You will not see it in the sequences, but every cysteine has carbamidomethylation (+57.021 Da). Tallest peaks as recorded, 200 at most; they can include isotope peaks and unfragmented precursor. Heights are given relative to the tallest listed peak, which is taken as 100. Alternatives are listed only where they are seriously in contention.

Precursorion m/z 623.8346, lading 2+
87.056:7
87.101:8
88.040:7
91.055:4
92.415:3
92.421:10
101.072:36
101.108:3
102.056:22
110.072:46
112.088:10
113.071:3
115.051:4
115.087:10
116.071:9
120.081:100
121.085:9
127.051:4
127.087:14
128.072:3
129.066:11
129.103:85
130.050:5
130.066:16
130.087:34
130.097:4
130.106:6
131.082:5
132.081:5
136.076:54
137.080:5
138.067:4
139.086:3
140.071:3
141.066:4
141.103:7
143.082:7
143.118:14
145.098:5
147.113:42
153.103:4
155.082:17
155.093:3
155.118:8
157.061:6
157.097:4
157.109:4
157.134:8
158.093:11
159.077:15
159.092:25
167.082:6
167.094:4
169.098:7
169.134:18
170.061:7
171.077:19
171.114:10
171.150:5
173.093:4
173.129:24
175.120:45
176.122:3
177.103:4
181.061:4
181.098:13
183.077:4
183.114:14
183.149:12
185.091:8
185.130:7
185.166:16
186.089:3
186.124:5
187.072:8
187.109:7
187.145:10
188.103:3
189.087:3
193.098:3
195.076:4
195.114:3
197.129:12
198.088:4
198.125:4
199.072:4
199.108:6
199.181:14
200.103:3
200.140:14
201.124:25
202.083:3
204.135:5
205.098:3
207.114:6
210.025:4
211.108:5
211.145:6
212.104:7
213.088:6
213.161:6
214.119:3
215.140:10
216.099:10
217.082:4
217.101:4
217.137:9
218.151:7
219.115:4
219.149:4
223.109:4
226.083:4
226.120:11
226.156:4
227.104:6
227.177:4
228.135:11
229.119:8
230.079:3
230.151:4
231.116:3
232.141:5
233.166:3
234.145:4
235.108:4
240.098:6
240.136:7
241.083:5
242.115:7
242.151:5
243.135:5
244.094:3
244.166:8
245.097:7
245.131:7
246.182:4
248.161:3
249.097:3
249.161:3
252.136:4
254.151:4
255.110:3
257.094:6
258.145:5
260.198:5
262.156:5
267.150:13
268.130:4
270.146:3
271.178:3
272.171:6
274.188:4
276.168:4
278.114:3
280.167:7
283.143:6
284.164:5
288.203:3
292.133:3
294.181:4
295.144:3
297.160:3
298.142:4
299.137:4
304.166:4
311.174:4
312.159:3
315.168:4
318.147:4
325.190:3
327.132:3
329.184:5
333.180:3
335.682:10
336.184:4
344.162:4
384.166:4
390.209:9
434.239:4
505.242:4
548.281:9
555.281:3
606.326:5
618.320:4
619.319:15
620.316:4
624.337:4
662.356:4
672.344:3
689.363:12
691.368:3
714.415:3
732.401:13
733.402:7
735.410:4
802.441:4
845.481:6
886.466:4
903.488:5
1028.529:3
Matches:
1. M[Oxidation]PVTLALDNTR | 60%
2. WSQLLANSATR | 20%
3. anything else | 20%
Precursor neutral mass: 1245.655 Da
Peaks accounted for, assuming the first: 175.120 y_1 +R, 276.168 y_2 +T, 390.209 y_3 +N, 505.242 y_4 +D, 618.320 y_5 +L, 689.363 y_6 +A, 802.441 y_7 +L, 903.488 y_8 +T, 245.097 b_2 +M[Oxidation]P, 344.162 b_3 +V, 157.109 y_1-H2O, 158.093 y_1-NH3, 672.344 y_6-NH3, 886.466 y_8-NH3, 181.098 b_2-CH4SO, 280.167 b_3-CH4SO, 87.056 immonium N, 88.040 immonium D, 112.088 immonium R-NH3, 176.122 y_1 13C

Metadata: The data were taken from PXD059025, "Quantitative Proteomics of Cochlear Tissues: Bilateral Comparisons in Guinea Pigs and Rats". Species in the dataset: Rattus norvegicus and Cavia porcellus. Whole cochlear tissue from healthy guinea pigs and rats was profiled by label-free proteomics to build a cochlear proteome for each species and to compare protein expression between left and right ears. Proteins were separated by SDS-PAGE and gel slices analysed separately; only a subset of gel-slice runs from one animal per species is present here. The enzyme used for digestion was trypsin. How were the spectra acquired? On Q Exactive, using HCD.